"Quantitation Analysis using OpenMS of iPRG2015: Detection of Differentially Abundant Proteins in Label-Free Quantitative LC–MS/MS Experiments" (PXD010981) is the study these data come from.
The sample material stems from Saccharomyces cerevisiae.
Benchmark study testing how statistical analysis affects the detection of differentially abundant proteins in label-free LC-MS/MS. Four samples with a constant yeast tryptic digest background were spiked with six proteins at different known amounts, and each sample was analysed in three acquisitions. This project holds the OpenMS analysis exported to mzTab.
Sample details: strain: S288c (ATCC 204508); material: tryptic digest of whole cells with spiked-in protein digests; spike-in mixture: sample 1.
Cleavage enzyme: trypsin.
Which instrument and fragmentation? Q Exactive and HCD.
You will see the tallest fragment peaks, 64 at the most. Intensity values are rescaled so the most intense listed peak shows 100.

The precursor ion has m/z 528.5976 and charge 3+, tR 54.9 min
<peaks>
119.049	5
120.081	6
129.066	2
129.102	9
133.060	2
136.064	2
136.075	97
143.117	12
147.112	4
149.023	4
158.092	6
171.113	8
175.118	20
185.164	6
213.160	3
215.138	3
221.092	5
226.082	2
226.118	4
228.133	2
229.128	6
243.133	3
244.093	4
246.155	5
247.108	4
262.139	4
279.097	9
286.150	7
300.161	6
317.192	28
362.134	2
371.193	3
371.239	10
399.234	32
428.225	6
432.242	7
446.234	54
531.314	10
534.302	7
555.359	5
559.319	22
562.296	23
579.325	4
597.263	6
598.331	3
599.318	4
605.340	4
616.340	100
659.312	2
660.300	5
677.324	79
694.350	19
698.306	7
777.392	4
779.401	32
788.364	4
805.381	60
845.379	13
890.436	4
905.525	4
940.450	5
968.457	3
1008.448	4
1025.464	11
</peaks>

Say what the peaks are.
{"175.118": "y1+ +R", "246.155": "y2+ +A", "317.192": "y3+ +A", "446.234": "y4+ +E", "559.319": "y5+ +L", "616.340": "y6+ +G", "779.401": "y7+ +Y", "286.150": "b2+ +RE", "399.234": "b3+ +I", "562.296": "b4+ +Y", "677.324": "b5+ +D", "805.381": "b6+ +Q", "1025.464": "b8+ +YG", "158.092": "y1-NH3+", "229.128": "y2-NH3+", "428.225": "y4-H2O+", "598.331": "y6-H2O+", "599.318": "y6-NH3+", "300.161": "y6-NH3++", "890.436": "y8-NH3+", "659.312": "b5-H2O+", "660.300": "b5-NH3+", "1008.448": "b8-NH3+", "371.239": "a3+", "534.302": "a4+", "777.392": "a6+", "143.117": "int GL-CO", "171.113": "int GL", "215.138": "int EI-CO", "221.092": "int YG", "243.133": "int EI", "244.093": "int DQ", "279.097": "int YD", "371.193": "int GLEA", "136.075": "Imm-Y"}

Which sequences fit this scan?
REIYDQYGLEAAR (99%)

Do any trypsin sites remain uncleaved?
1, after R1.